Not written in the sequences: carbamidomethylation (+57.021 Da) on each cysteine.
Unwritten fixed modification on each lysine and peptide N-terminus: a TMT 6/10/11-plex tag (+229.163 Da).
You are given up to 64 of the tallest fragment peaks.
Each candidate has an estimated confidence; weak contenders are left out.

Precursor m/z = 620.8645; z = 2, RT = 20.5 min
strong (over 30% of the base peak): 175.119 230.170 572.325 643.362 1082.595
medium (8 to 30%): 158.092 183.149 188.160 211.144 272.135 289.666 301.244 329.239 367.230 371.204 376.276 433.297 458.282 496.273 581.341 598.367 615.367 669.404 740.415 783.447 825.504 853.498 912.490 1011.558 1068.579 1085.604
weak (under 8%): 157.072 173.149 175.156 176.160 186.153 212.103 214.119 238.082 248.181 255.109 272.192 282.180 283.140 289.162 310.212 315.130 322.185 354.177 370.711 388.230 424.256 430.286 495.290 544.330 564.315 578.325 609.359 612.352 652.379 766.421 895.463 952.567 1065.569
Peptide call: VENAPIVNR (99%)
Molecular formula: C51[13C]4H94N15[15N]O16; Precursor error: +0.5 ppm; Intensity explained: 74%; Bonds covered: 8 of 8; Precursor neutral mass: 1239.714 Da; Order not shown by the fragments: none
Fragment matches:
230.170  intact tag
643.362  b4
572.325  b3
175.119  y1
853.498  b6
912.490  y8
458.282  b2
615.367  a4
301.244  a1
783.447  y7
329.239  b1
183.149  internal PI-CO
598.367  y5
272.135  y2-NH3
740.415  b5
211.144  internal PI
825.504  a6
581.341  y5-NH3
669.404  y6
158.092  y1-NH3
371.204  y3-NH3
612.352  parent-NH3 2+
310.212  internal PIV
766.421  y7-NH3
952.567  b7
430.286  a2
289.162  y2
388.230  y3
282.180  internal API
544.330  a3
424.256  internal PIVN
895.463  y8-NH3
214.119  internal VN
283.140  internal NAP
315.130  internal ENA
652.379  y6-NH3

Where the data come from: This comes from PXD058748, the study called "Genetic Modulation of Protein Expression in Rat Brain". The sample under study is from Rattus norvegicus. Sample details: material: whole brain. The digest was prepared with trypsin. Recorded with HCD fragmentation (instrument: Orbitrap Fusion).